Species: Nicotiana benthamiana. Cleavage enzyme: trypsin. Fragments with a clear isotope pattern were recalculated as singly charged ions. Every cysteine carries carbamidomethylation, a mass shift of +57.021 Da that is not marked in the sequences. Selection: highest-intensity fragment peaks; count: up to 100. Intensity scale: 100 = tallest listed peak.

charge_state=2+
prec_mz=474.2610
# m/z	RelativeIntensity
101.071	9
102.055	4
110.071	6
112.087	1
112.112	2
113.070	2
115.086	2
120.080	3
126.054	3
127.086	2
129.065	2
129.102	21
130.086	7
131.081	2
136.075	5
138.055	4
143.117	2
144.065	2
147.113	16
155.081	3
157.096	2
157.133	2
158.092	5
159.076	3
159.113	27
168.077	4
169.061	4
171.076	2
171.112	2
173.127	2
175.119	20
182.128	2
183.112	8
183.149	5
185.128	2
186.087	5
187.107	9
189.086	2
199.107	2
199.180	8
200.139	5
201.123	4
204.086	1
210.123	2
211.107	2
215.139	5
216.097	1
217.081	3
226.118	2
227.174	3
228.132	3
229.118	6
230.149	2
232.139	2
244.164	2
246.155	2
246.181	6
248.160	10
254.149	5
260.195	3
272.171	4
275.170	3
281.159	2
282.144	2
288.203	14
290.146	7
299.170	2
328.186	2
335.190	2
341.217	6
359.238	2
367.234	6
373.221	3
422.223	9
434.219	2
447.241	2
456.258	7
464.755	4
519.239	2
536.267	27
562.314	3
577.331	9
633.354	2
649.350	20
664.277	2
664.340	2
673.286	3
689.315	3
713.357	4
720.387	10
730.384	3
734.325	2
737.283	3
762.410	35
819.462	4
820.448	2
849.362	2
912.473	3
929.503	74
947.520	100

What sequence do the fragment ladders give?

The 2+ precursor at m/z 474.2610 corresponds to a neutral mass of 946.507 Da.

y ions read from the C-terminal end; the starting point is water plus a proton (19.018):
y1 147.113: +128.095 = K
y2 248.160: +101.047 = T
y3 335.190: +87.030 = S
y4 422.223: +87.033 = S
y5 536.267: +114.044 = N
y6 649.350: +113.083 = L/I
y8 819.462: +170.112 = a gap that may be A + V, or G + L/I (this step gives no order)
Remaining mass between the last y ion and MH+: 128.05 = Q

The b series goes from the N-terminus, and its starting value is a proton (1.007):
b2 186.087: +185.080 = a gap that may be A + N, or G + Q (this step gives no order)
b3 299.170: +113.083 = L/I

Across the two ladders, b 186.087 to the complement of y 819.462: 57.03 = G

QGIINSSTK, calculated mass 946.508 Da, is the peptide that was matched. The ladders do not distinguish L from I.

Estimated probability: 0.99
Peak labels:
  147.113 y1+
  248.160 y2+
  335.190 y3+
  422.223 y4+
  536.267 y5+
  649.350 y6+
  819.462 y8+
  186.087 b2+
  299.170 b3+
  129.102 y1-H2O+
  130.086 y1-NH3+
  230.149 y2-H2O+
  519.239 y5-NH3+
  168.077 b2-H2O+
  169.061 b2-NH3+
  281.159 b3-H2O+
  282.144 b3-NH3+
  101.071 a1+
  158.092 a2+
  947.520 p+